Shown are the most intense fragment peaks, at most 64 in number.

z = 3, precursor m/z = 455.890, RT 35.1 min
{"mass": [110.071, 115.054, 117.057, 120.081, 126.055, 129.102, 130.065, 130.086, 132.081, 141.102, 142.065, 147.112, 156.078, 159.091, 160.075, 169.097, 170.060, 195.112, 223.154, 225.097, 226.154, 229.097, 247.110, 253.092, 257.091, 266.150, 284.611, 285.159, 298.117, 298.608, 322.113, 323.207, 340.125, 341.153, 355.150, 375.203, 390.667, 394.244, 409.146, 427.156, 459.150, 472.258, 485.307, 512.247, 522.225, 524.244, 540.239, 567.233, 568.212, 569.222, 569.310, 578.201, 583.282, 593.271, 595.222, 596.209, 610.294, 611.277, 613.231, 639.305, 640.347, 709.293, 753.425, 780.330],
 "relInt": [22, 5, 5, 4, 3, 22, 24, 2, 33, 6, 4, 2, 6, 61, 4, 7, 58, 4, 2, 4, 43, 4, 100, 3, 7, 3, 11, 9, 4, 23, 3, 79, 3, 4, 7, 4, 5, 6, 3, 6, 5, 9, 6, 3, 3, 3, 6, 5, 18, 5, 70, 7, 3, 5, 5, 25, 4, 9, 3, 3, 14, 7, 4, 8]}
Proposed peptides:
* WSSN[Deamidated]HLAPPKPM, probability 99%
PTMs: deamidation on N4
Chemical formula: C62H92N16O17S
Calculated mass: 1364.6547 Da
Neutral mass: 1364.648 Da
Annotation:
y2 247.11
internal PPK 323.21
y5 569.31
imm. W 159.09
internal PK 226.15
b5-NH3 596.21
b5-NH3^2 298.61
imm. H 110.07
y6 640.35
y4 472.26
y5^2 285.16
b7-NH3 780.33
b6-NH3^2 355.15
internal AP 169.10
b6-NH3 709.29
internal APPK 394.24
internal SSN[Deamidated]H 427.16
internal AP-CO 141.10
b5-H2O 595.22
b7-NH3^2 390.67
b4-NH3 459.15
internal PP 195.11
y3 375.20
internal N[Deamidated]H-CO 225.10
b5-H2O^2 298.12
y7 753.43
internal SN[Deamidated]H 340.13
internal SN[Deamidated]H-H2O 322.11
internal N[Deamidated]H 253.09
internal APP 266.15
b5 613.23

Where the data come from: The sample under study is from Homo sapiens. Spectra were acquired by HCD fragmentation.